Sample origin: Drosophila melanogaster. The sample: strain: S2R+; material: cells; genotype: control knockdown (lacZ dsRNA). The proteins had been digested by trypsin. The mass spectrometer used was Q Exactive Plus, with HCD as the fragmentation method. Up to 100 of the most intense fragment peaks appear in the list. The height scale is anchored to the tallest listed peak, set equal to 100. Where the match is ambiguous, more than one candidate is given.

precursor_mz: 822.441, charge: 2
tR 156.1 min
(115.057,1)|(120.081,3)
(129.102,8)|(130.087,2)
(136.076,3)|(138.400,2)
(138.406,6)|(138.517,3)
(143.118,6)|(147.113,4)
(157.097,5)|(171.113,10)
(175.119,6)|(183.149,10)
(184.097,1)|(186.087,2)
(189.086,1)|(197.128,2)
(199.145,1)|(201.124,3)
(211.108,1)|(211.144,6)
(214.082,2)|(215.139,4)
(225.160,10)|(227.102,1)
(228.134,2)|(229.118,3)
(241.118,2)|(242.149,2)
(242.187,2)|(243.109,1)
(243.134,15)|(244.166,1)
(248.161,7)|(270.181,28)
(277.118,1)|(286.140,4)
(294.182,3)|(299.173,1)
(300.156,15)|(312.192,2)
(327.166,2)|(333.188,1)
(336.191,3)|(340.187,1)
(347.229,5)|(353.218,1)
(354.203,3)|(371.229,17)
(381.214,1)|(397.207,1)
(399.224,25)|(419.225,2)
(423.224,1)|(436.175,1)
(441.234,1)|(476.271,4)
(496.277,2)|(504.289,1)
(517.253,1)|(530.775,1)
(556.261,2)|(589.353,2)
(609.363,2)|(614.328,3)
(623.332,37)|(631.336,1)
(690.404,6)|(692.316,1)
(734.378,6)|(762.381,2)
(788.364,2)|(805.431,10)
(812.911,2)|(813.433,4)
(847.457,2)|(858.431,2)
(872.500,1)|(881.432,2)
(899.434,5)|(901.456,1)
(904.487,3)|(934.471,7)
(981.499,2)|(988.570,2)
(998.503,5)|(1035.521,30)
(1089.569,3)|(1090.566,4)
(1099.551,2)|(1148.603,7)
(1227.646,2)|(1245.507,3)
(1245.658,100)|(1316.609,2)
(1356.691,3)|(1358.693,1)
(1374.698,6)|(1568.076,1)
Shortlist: {"VGLEPITEDTLEVTK": "near certain, 99%"}
Calculated mass: 1642.8665 Da; Backbone bonds with an ion: 13 of 14; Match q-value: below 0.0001; Protein: AT25231p (Strip, Q8IRD5); Taxon: Drosophila melanogaster; Observed mass: 1642.867 Da; Residues whose order the peaks leave open: V1-G2
Labelled peaks: 129.102 is a2, 130.087 is y1-NH3, 143.118 is int GL-CO, 147.113 is y1, 157.097 is b2, 171.113 is int GL, 183.149 is int PI-CO, 197.128 is int IT-H2O, 201.124 is int VT, 211.108 is int EV-H2O, 211.144 is int PI, 215.139 is int IT, 227.102 is int EP, 229.118 is int EV, 242.187 is a3, 243.134 is int LE, 248.161 is y2, 270.181 is b3, 294.182 is int PIT-H2O, 300.156 is int GLE, 312.192 is int PIT, 340.187 is int LEP, 347.229 is y3, 371.229 is a4, 381.214 is b4-H2O, 397.207 is int GLEP, 399.224 is b4, 441.234 is int EPIT, 476.271 is y4, 496.277 is b5, 556.261 is int PITED, 589.353 is y5, 609.363 is b6, 614.328 is y11-H2O++, 623.332 is y11++, 690.404 is y6, 805.431 is y7, 813.433 is p-H2O++, 934.471 is y8, 1035.521 is y9, 1148.603 is y10, 1227.646 is y11-H2O, 1245.658 is y11, 1356.691 is y12-H2O, 1374.698 is y12